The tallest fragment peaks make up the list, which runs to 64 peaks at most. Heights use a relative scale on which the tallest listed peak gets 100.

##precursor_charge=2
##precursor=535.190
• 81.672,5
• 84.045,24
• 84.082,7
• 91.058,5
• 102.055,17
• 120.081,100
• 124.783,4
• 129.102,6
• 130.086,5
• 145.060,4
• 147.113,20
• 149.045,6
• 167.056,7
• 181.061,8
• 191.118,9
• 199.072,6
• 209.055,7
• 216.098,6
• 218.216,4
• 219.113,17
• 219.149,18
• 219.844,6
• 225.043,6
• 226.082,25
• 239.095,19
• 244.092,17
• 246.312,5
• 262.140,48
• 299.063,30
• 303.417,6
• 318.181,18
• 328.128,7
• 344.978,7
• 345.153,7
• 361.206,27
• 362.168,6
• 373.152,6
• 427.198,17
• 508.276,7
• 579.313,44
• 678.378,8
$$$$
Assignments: 120.081 is immonium F; 262.140 is y(2); 361.206 is y(3); 147.113 is y(1); 508.276 is y(4); 84.082 is immonium K-NH3; 345.153 is y(5)(2+); 362.168 is int(FVN(deam)); 129.102 is y(1)-H2O; 130.086 is y(1)-NH3
First choice: (ac)-S(ph)GNT(ph)FVN(deam)K
Estimated confidence: 99%
Modified residues: acetylation on the N-terminus, phosphorylation on S1, phosphorylation on T4 and deamidation on N7
Monoisotopic mass: 1068.3566 Da
Bond coverage: 5 of 7
Neutral mass: 1068.365 Da
Order taken from the database: S1-N3

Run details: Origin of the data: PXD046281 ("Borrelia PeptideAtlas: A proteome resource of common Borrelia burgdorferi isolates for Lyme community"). The sample under study is from Borreliella burgdorferi. Sample details: strain: B31-5A4; method: Q Exactive.